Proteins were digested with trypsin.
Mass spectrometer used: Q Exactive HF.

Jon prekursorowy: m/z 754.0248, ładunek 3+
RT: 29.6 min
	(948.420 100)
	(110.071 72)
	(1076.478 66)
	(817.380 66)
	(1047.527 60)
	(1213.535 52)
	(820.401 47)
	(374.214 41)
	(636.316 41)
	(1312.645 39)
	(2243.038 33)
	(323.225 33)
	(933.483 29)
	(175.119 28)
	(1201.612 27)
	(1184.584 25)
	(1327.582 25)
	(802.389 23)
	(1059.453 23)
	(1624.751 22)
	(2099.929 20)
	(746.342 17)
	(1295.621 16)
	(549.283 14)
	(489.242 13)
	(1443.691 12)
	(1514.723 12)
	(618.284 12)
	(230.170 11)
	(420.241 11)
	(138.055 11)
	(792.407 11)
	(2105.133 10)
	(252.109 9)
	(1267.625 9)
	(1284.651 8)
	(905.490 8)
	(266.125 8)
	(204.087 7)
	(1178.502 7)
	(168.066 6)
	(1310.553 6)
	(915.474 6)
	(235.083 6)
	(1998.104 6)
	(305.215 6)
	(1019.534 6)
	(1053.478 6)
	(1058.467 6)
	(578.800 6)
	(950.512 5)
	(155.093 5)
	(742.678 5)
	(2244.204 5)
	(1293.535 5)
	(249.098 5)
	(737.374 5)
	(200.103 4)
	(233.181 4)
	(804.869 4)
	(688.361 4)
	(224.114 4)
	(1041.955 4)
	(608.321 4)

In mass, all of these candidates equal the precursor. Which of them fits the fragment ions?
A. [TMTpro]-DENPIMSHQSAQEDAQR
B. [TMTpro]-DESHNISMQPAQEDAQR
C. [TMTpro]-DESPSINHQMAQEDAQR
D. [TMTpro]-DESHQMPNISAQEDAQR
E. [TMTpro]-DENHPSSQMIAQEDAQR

Chosen: C ([TMTpro]-DESPSINHQMAQEDAQR). For the b and y ions, the match counts are 10 for A, 12 for B, 21 for C, 12 for D and 10 for E.

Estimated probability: 0.99
Peak assignments: immonium H = 110.071, y1+ = 175.119, AQ internal = 200.103, NH-CO internal = 224.114, NH internal = 252.109, HQ internal = 266.125, intact tag = 305.215, y3+ = 374.214, b1+ = 420.241, y4+ = 489.242, b2+ = 549.283, a3+ = 608.321, y5+ = 618.284, b3+ = 636.316, y6+ = 746.342, a5+ = 792.407, b5-H2O+ = 802.389, y7+ = 817.380, b5+ = 820.401, a6+ = 905.490, b6-H2O+ = 915.474, b6+ = 933.483, y8+ = 948.420, a7+ = 1019.534, b7+ = 1047.527, y9-H2O+ = 1058.467, y9-NH3+ = 1059.453, y9+ = 1076.478, b8+ = 1184.584, y10+ = 1213.535, a9+ = 1284.651, b9-NH3+ = 1295.621, y11-NH3+ = 1310.553, b9+ = 1312.645, y11+ = 1327.582, b10+ = 1443.691, b11+ = 1514.723, y14+ = 1624.751